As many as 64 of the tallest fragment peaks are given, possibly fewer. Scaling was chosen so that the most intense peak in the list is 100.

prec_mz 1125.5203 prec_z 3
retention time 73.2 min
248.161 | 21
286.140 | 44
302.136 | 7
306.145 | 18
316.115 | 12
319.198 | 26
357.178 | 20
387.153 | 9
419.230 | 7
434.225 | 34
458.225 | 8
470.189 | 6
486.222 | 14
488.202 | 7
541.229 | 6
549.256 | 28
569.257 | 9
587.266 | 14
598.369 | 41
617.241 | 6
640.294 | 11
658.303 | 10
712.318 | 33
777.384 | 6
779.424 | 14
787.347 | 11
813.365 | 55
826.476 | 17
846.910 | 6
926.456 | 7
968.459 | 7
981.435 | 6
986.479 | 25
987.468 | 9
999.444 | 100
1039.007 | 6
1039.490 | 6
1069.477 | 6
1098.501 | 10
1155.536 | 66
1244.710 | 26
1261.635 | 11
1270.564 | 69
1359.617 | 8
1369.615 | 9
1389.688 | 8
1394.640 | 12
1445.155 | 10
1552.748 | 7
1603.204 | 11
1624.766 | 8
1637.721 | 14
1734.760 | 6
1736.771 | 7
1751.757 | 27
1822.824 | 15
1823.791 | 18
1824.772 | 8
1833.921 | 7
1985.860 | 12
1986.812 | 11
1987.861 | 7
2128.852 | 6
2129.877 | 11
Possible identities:
1. AVDAETAEKAFKQYAND[Dehydrated]NGVDGVWTYDDATK (confidence 0.85)
Mods: dehydration on D17; Elemental formula: C148H216N38O53; Monoisotopic mass: 3373.5375 Da; Mass error: +0.5 ppm; Intensity explained: 70%; Bond coverage: 24 of 30; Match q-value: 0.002; Source protein: Immunoglobulin G-binding protein G (spg, P06654); Precursor neutral mass: 3373.539 Da
Peak identities: 248.161 y2, 286.140 b3, 302.136 internal-AET, 316.115 internal-DAE, 319.198 y3, 357.178 b4, 434.225 y4, 458.225 b9^2, 486.222 b5, 549.256 y5, 569.257 b6-H2O, 587.266 b6, 640.294 b7-H2O, 658.303 b7, 712.318 y6, 787.347 b8, 813.365 y7, 968.459 b10-H2O, 981.435 y8-H2O, 986.479 b10, 999.444 y8, 1098.501 y9, 1155.536 y10, 1261.635 b12, 1270.564 y11, 1369.615 y12, 1389.688 b13, 1394.640 y25^2, 1445.155 y26^2, 1552.748 b14, 1637.721 y15, 1751.757 y16, 1985.860 y18

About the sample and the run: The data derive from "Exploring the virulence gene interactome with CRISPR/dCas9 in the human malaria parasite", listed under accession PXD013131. The sample derives from Plasmodium falciparum 3D7. Sample details: strain: 3D7. Proteolysis was carried out with trypsin. Instrument and fragmentation method: Q Exactive HF-X, HCD.